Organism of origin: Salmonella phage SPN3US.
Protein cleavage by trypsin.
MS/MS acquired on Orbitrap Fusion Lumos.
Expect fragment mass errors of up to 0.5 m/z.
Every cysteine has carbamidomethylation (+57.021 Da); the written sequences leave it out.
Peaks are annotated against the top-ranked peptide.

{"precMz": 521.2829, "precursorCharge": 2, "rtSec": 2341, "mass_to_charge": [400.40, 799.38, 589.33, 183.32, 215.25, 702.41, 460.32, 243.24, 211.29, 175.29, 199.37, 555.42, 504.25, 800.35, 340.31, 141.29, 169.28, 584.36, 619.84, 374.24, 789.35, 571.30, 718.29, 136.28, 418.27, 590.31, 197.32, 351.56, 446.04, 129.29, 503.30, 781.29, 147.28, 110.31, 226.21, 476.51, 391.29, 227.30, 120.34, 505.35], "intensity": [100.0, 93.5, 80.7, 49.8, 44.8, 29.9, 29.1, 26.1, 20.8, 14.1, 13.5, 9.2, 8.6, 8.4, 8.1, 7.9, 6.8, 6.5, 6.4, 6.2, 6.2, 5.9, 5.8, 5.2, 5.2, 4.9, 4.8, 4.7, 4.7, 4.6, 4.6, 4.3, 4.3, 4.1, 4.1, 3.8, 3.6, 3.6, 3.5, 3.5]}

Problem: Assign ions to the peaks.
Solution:
175.29 → y1
460.32 → y4
589.33 → y5
702.41 → y6
799.38 → y7
400.40 → y7^2
243.24 → b2
340.31 → b3
571.30 → y5-H2O
226.21 → b2-NH3
215.25 → a2
590.31 → y5 iso1
800.35 → y7 iso1

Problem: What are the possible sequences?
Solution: LEPIEGVER (confidence 0.99)

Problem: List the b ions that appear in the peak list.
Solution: b2 and b3.

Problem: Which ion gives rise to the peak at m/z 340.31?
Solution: The peak at m/z 340.31 is the ion b3, which here means the first 3 residues (LEP), charge 1+.

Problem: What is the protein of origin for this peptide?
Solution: 5' nucleotidase, deoxy (Pyrimidine), cytosolic type C protein (NT5C) (SPN3US_0248, G5DEZ1), residues 56 to 64.